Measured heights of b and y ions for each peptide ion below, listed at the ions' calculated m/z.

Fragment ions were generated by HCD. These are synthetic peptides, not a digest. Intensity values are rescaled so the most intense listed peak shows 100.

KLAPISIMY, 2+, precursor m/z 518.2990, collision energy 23
182.081 100 y1
242.186 2 b2
305.700 1 b6^2
313.122 72 y2
313.223 18 b3
362.242 14 b7^2
410.276 1 b4
426.206 3 y3
427.762 12 b8^2
513.238 3 y4
523.360 10 b5
610.392 15 b6
626.322 1 y5
723.476 100 b7
794.412 2 y7
854.517 70 b8

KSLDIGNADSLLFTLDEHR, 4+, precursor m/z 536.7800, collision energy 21
307.679 11 b6^2
329.218 8 b3
364.701 14 b7^2
385.693 7 y6^2
400.219 20 b8^2
410.887 6 y10^3
444.245 53 b4
449.230 14 y11^3
457.733 12 b9^2
459.227 47 y7^2
501.249 9 b10^2
510.923 10 y13^3
515.769 71 y8^2
556.247 9 y4
557.329 41 b5
572.311 37 y9^2
614.351 34 b6
615.828 85 y10^2
669.331 9 y5
673.341 100 y11^2
708.859 58 y12^2
728.394 37 b7
765.881 28 y13^2
770.379 10 y6
794.392 14 y14^2
799.431 6 b8
914.458 5 b9
917.448 14 y7
1001.490 4 b10

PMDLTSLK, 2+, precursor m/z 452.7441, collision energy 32
147.113 38 y1
229.101 15 b2
260.197 19 y2
344.127 41 b3
347.229 31 y3
448.277 27 y4
457.212 9 b4
558.259 3 b5
561.361 30 y5
645.291 5 b6
676.388 88 y6
758.375 1 b7
807.428 100 y7

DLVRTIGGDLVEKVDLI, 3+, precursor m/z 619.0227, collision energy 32
132.102 50 y1
229.118 26 b2
245.186 10 y2
328.187 9 b3
378.224 1 b7^2
406.735 1 b8^2
408.247 5 y7^2
459.281 2 y4
464.248 6 b9^2
484.288 6 b4
520.790 3 b10^2
522.303 2 y9^2
570.325 1 b11^2
585.336 23 b5
587.376 13 y5
686.390 1 y13^2
698.420 23 b6
698.893 3 b13^2
716.419 49 y6
748.428 11 b14^2
755.441 9 b7
764.441 3 y14^2
805.941 58 b15^2
812.462 12 b8
813.975 8 y15^2
815.487 25 y7
862.483 9 b16^2
927.489 100 b9
1040.573 40 b10
1139.642 12 b11
1268.684 11 b12